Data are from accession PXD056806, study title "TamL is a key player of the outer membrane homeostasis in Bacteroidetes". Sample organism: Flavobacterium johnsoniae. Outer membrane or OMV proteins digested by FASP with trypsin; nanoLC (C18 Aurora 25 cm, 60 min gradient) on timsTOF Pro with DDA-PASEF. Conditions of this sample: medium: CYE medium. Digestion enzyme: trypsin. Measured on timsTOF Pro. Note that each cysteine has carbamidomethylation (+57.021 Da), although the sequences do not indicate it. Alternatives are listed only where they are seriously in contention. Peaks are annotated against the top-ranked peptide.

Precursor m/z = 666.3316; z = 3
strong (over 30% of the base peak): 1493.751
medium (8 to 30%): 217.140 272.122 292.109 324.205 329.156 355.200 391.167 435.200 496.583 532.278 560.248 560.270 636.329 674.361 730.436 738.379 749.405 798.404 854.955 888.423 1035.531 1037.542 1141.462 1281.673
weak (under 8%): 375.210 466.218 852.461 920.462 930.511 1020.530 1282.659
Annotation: {"y14": 1493.751, "y6": 636.329, "y10": 1035.531, "y7": 749.405, "y3": 329.156, "y12": 1281.673, "y14-H2O(2+)": 738.379, "y7(2+)": 375.210, "y4": 466.218}
Putative peptide: ASMITPDFVGQTIAVHN(-17.03)GR (long shot)